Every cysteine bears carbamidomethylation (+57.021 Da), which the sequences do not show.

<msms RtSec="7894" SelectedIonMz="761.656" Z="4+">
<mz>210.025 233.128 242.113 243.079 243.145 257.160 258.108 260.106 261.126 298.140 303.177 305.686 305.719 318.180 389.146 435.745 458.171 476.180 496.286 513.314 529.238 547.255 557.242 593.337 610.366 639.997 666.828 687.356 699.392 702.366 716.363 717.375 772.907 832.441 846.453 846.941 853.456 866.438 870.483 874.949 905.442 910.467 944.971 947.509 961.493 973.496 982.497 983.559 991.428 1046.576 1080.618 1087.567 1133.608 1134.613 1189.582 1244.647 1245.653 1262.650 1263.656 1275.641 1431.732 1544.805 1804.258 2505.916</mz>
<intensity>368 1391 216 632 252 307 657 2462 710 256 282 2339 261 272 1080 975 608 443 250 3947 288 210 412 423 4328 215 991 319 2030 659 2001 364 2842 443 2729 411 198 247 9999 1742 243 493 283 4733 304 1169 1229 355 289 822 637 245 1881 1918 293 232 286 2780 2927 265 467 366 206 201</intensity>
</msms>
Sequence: NKVYDREELQGVLFGASGPLPYPPLQR
Confidence: firm, 99%
Chemical formula: C139H215N37O40; Bond coverage: 15 of 26; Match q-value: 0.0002; Measured neutral mass: 3042.595 Da; Residues the ladder does not order: N1-K2, V3-R6, E8-Q10, F14-G15, S17-G18, P21-Y22, P24-L25, Q26-R27
Identified fragments: {"303.18": "y2", "513.31": "y4", "257.16": "y4(2+)", "610.37": "y5", "305.69": "y5(2+)", "870.48": "y7", "435.75": "y7(2+)", "983.56": "y8", "1080.62": "y9", "1134.61": "y21(2+)", "243.15": "b2", "905.44": "b7", "1275.64": "b10", "666.83": "b11(2+)", "1431.73": "b12", "716.36": "b12(2+)", "1544.81": "b13", "772.91": "b13(2+)", "874.95": "b15(2+)", "910.47": "b16(2+)", "982.50": "b18(2+)", "1087.57": "b20(2+)", "496.29": "y4-NH3", "593.34": "y5-NH3", "853.46": "y7-NH3", "866.44": "b15-NH3(2+)", "944.97": "b17-H2O(2+)", "973.50": "b18-H2O(2+)", "242.11": "int. SGP", "318.18": "int. LFG"}

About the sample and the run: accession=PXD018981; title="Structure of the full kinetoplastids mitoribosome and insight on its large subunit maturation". Species in the dataset: Leishmania tarentolae and Trypanosoma cruzi cruzi. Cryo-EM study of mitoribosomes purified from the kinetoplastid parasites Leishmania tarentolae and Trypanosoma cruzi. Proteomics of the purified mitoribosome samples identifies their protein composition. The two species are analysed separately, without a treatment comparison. The peptides result from digestion with trypsin. The experiment used Q Exactive as its mass spectrometer.